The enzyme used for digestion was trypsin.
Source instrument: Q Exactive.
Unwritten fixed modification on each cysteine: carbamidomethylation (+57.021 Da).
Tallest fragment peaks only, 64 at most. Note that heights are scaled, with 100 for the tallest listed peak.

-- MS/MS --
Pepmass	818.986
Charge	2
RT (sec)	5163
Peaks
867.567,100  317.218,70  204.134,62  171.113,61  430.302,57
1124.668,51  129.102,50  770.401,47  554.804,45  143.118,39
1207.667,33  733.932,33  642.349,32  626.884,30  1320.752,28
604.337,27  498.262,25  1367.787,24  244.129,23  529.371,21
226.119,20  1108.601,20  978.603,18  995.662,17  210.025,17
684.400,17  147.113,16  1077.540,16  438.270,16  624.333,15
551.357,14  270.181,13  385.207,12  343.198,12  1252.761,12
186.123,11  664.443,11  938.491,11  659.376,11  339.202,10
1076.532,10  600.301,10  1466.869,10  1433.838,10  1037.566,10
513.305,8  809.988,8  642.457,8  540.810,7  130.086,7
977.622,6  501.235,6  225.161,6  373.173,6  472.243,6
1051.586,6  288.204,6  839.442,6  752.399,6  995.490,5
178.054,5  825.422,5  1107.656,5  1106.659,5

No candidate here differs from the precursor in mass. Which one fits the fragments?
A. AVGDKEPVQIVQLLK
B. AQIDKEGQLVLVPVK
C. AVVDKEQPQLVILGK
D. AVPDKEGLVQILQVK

Candidate C. Compare the matched b and y ions: 6 for A, 1 for B, 27 for C and 5 for D.

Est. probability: 0.99
Annotation:
* 867.567 = y(8)
* 317.218 = y(3)
* 204.134 = y(2)
* 171.113 = b(2)
* 430.302 = y(4)
* 1124.668 = y(10)
* 129.102 = y(1)-H2O
* 770.401 = b(7)
* 554.804 = b(10) 2+
* 143.118 = a(2)
* 1207.667 = b(11)
* 733.932 = y(13) 2+
* 642.349 = b(6)
* 626.884 = y(11) 2+
* 1320.752 = b(12)
* 604.337 = b(11) 2+
* 498.262 = b(9) 2+
* 1367.787 = y(12)
* 244.129 = int DK
* 529.371 = y(5)
* 226.119 = int QP
* 1108.601 = b(10)
* 978.603 = y(9)-NH3
* 684.400 = y(12) 2+
* 147.113 = y(1)
* 438.270 = int PQLV
* 624.333 = b(6)-H2O
* 551.357 = int PQLVI
* 270.181 = b(3)
* 385.207 = b(4)
* 343.198 = int VDK
* 1252.761 = y(11)
* 186.123 = y(2)-H2O
* 664.443 = int PQLVIL
* 339.202 = int PQL
* 1466.869 = y(13)
* 1433.838 = b(13)
* 513.305 = b(5)
* 642.457 = y(6)
* 130.086 = y(1)-NH3
* 373.173 = int DKE
* 472.243 = int VDKE
* 752.399 = b(7)-H2O
* 1107.656 = y(10)-H2O M+1
* 1106.659 = y(10)-H2O